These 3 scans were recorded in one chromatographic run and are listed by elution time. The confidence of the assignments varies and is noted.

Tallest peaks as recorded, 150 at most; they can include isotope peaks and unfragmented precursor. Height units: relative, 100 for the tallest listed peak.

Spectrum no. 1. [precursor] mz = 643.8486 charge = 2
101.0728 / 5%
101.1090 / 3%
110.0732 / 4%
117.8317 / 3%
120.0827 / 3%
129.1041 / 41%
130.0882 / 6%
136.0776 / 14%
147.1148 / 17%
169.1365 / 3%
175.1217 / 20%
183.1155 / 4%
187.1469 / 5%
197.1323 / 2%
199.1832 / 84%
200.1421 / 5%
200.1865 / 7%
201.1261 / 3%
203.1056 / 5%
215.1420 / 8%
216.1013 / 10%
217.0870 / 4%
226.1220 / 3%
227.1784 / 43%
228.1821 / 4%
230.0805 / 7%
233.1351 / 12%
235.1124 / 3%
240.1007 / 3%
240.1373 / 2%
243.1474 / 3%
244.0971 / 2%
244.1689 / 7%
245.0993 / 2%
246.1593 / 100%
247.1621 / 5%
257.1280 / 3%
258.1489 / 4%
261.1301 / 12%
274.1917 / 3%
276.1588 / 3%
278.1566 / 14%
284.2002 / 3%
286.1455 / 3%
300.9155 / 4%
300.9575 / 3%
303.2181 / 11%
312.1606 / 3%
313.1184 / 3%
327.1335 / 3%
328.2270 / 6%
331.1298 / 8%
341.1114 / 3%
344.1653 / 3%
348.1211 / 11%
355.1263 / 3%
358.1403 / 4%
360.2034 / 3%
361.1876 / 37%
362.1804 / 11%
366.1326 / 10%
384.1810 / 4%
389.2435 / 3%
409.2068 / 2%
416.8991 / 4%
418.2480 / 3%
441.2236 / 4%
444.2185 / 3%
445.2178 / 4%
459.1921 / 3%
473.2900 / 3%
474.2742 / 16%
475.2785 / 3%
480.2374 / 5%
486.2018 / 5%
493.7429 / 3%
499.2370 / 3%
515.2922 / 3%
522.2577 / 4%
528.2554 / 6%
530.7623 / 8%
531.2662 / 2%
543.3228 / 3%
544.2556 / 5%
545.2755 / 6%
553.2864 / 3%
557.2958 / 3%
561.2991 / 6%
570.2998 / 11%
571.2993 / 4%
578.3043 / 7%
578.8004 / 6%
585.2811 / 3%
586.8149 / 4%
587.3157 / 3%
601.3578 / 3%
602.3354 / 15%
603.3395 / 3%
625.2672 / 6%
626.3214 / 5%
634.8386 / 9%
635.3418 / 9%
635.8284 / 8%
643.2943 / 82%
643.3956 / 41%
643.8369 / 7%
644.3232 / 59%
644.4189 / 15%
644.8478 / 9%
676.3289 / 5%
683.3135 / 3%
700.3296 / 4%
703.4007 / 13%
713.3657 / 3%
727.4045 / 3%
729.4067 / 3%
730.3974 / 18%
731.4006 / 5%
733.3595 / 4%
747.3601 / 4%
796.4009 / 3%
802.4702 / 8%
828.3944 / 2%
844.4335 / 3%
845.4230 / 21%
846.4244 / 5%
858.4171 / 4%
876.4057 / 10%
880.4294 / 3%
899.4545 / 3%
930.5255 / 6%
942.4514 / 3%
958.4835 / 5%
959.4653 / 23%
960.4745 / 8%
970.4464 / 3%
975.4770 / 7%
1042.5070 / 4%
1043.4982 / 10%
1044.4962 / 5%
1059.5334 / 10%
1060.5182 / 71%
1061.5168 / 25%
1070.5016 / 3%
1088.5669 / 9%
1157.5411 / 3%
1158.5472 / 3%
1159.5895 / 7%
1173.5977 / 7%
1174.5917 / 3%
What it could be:
* ILTNDQQLN[+0.9840]AR [very high]
Mass error: +15.5 ppm
Matched intensity: 49%
Order taken from the database: none
Peaks accounted for: 101.07 (imm Q), 175.12 (y1), 187.15 (int(LT-28)), 197.13 (int(LT-18)), 199.18 (a2), 200.19 (a2 iso1), 215.14 (int(LT)), 216.10 (int(TN)), 227.18 (b2), 228.18 (b2 iso1), 230.08 (int(ND)), 244.10 (int(DQ)), 246.16 (y2), 247.16 (y2 iso1), 257.13 (int(QQ)), 313.12 (int(TND-18)), 328.23 (b3), 331.13 (int(TND)), 344.17 (y3-17), 358.14 (int(NDQ)), 361.19 (y3), 444.22 (int(LTND)), 459.19 (int(TNDQ)), 474.27 (y4), 475.28 (y4 iso1), 480.24 (y8^2), 486.20 (int(NDQQ)), 530.76 (y9^2), 531.27 (y9^2 iso1), 557.30 (b5), 578.30 (y10-18^2), 578.80 (y10-18^2 iso1), 602.34 (y5), 603.34 (y5 iso1), 634.84 (p-18^2), 635.34 (p-18^2 iso1), 713.37 (y6-17), 730.40 (y6), 731.40 (y6 iso1), 796.40 (b7-17), 828.39 (y7-17), 845.42 (y7), 846.42 (y7 iso1), 959.47 (y8), 960.47 (y8 iso1), 1042.51 (y9-18), 1043.50 (y9-17), 1044.50 (y9-17 iso1), 1060.52 (y9), 1061.52 (y9 iso1), 1173.60 (y10), 1174.59 (y10 iso1)

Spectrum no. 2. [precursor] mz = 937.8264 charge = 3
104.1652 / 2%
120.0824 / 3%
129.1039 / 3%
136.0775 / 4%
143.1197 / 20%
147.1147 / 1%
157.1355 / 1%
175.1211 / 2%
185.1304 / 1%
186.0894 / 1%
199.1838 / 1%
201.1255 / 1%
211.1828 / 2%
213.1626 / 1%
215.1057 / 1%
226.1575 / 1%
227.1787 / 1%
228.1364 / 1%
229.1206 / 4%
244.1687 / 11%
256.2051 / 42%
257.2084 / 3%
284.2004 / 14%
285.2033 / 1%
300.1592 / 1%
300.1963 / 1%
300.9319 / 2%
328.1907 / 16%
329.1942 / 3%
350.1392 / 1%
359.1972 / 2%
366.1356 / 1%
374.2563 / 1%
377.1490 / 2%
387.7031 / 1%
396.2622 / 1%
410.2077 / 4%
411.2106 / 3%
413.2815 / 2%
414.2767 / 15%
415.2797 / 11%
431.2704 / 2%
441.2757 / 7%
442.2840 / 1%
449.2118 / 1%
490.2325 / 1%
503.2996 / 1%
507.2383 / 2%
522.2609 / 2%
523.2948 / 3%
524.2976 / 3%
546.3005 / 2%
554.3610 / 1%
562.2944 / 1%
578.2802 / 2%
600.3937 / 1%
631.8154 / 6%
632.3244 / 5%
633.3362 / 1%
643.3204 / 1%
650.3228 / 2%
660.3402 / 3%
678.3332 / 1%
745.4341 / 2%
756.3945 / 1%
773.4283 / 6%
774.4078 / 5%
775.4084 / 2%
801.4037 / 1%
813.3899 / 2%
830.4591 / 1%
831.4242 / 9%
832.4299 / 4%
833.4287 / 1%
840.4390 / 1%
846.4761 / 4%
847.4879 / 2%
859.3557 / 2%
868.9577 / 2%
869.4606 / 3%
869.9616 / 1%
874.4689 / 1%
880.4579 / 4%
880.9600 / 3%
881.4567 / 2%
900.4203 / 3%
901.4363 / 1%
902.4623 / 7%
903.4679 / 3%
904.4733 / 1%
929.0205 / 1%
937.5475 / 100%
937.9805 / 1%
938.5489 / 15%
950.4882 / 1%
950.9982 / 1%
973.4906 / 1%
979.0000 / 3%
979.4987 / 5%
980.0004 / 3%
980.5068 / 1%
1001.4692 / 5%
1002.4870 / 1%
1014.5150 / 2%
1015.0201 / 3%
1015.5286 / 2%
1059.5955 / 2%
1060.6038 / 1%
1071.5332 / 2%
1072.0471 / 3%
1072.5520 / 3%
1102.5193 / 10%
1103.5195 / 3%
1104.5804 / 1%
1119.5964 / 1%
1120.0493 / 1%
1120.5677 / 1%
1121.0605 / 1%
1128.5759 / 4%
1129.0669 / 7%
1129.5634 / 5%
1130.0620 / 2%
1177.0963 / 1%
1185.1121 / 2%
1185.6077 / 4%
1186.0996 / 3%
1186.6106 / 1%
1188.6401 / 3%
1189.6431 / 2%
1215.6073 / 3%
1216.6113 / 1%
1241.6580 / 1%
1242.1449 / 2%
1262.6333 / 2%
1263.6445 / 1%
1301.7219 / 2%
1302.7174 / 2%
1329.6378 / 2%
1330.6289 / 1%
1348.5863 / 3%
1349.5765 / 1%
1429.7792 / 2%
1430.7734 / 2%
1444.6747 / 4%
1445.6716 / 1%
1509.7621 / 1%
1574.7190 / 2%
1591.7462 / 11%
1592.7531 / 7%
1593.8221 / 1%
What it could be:
* IDVLIN[+0.9840]NAGYGSYGAIENVTLEEAKR picked at isotope +1 [low]
* IDVLINN[+0.9840]AGYGSYGAIENVTLEEAKR picked at isotope +1 [low]
Peaks accounted for for the leading candidate: 136.08 (imm Y), 175.12 (y1), 201.13 (a2), 229.12 (b2), 300.20 (a3), 328.19 (b3), 329.19 (b3 iso1), 374.26 (y3), 413.28 (a4), 441.28 (b4), 503.30 (y4), 554.36 (b5), 745.43 (y6), 840.44 (y15^2), 846.48 (y7), 868.96 (y16^2), 869.46 (y16^2 iso1), 869.96 (y16^2 iso2), 950.49 (y17^2), 951.00 (y17^2 iso1), 979.00 (y18^2), 979.50 (y18^2 iso1), 980.00 (y18^2 iso2), 980.51 (y18^2 iso3), 1014.52 (y19^2), 1015.02 (y19^2 iso1), 1015.53 (y19^2 iso2), 1059.60 (y9), 1060.60 (y9 iso1), 1071.53 (y20^2), 1120.05 (y21-18^2), 1129.07 (y21^2), 1129.56 (y21^2 iso1), 1130.06 (y21^2 iso2), 1185.61 (y22^2), 1186.10 (y22^2 iso1), 1186.61 (y22^2 iso2), 1188.64 (y10), 1189.64 (y10 iso1), 1242.14 (y23^2), 1301.72 (y11), 1302.72 (y11 iso1), 1429.78 (y13), 1430.77 (y13 iso1)

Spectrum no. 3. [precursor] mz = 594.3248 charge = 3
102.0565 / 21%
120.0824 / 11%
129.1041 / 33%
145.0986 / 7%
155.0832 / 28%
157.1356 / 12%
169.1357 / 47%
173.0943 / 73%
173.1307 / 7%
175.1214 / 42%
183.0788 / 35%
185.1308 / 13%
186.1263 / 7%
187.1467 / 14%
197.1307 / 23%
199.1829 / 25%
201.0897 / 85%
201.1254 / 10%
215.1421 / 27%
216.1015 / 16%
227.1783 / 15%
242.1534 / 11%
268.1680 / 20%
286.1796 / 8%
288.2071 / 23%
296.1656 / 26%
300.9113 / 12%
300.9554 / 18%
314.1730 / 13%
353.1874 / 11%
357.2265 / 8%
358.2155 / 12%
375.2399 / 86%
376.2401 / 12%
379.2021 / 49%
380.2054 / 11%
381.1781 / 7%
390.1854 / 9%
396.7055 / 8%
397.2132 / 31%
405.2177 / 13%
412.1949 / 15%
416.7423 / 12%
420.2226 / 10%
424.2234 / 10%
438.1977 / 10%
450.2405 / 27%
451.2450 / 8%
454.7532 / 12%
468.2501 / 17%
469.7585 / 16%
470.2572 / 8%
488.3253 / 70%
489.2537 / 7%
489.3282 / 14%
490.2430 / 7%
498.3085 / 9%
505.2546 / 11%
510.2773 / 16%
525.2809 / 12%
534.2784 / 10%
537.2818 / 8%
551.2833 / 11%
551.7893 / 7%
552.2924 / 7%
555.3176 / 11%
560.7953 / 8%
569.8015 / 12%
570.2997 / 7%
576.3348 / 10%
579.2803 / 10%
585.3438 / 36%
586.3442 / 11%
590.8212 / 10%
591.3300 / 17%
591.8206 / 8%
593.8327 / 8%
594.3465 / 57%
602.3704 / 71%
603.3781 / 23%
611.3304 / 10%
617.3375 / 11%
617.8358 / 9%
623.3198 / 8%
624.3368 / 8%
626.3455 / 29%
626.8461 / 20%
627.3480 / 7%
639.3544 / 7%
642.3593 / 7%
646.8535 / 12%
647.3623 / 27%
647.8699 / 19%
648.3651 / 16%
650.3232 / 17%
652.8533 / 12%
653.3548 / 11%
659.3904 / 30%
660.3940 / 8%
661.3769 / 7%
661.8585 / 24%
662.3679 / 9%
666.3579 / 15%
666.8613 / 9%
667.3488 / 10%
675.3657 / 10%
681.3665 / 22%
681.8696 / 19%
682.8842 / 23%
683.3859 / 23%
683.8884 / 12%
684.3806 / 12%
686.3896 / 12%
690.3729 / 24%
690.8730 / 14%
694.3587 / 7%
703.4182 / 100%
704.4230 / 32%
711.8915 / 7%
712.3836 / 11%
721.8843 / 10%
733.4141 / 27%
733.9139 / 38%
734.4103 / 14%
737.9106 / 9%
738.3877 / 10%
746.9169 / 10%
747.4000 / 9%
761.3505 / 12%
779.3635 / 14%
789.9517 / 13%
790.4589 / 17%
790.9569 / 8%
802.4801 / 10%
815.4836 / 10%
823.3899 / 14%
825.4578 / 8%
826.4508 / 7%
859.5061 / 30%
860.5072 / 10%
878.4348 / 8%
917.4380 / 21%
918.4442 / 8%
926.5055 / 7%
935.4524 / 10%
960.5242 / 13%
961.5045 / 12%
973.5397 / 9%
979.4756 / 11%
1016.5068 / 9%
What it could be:
* EALTALAEVGVTNLSLR, carrying an aluminium ion in place of three protons (+23.958 Da) at an undetermined site [high]
Peaks accounted for: 102.06 (a1), 173.09 (a2), 175.12 (y1), 183.08 (b2-18), 201.09 (b2), 286.18 (a3), 288.21 (y2), 296.17 (b3-18), 314.17 (b3), 357.23 (y3-18), 358.22 (y3-17), 375.24 (y3), 376.24 (y3 iso1), 397.21 (b4-18), 468.25 (b5-18), 488.33 (y4), 489.33 (y4 iso1), 585.34 (y5-17), 586.34 (y5-17 iso1), 602.37 (y5), 603.38 (y5 iso1), 639.35 (y12-18^2), 675.37 (y13-17^2), 686.39 (y6-17), 703.42 (y6), 704.42 (y6 iso1), 823.39 (b8), 859.51 (y8), 860.51 (y8 iso1), 979.48 (b10)

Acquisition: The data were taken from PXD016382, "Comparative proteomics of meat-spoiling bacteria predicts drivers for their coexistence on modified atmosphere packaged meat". Recorded for this sample: material: bacterial cells; medium: meat simulation medium; time: exponential growth phase. The peptides result from digestion with trypsin. Fragment spectra were generated by HCD and measured on Q Exactive HF-X.